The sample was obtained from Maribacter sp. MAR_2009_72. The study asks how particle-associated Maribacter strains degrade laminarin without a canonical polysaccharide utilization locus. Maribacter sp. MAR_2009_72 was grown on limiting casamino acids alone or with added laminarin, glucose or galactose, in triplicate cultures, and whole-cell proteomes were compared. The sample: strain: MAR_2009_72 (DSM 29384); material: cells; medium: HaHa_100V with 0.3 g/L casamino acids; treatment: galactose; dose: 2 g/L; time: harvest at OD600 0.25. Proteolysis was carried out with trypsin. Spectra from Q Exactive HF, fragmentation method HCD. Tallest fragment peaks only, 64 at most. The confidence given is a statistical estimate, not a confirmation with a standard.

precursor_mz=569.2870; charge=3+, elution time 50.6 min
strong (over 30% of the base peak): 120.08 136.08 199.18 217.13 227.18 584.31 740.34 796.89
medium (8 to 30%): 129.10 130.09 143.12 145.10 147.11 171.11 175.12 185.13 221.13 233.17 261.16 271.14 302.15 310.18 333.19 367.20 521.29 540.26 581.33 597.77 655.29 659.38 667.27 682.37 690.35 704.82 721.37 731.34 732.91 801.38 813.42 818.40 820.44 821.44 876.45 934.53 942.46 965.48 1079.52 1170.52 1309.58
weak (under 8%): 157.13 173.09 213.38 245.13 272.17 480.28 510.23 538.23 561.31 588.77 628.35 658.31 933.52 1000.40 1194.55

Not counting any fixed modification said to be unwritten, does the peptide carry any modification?
No modification to report.

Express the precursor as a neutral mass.
It comes to 1704.839 Da, via (m/z − 1.00728) × 3.

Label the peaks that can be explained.
| m/z | ion |
|---|---|
| 147.11 | y1+ +K |
| 310.18 | y2+ +Y |
| 367.20 | y3+ +G |
| 480.28 | y4+ +L |
| 581.33 | y5+ +T |
| 682.37 | y6+ +T |
| 813.42 | y7+ +M |
| 942.46 | y8+ +E |
| 1079.52 | y9+ +H |
| 540.26 | y9++ |
| 1194.55 | y10+ +D |
| 597.77 | y10++ |
| 1309.58 | y11+ +D |
| 655.29 | y11++ |
| 704.82 | y12++ +V |
| 740.34 | y13++ +A |
| 796.89 | y14++ +L |
| 227.18 | b2+ +IL |
| 129.10 | y1-H2O+ |
| 130.09 | y1-NH3+ |
| 588.77 | y10-H2O++ |
| 731.34 | y13-H2O++ |
| 199.18 | a2+ |
| 143.12 | int AV-CO |
| 157.13 | int LA-CO |
| 171.11 | int AV |
| 185.13 | int LA |
| 136.08 | Y immonium |

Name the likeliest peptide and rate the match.
ILAVDDHEMTTLGYK (confidence 99%)
Likely interfering peptide: AAPFGVNLIVHPTNPR, 3+, precursor 568.32. Ions: y1+ 175.12, y2+ 272.17, y5+ 584.31, y6+ 721.37, y7+ 820.44, y8+ 933.52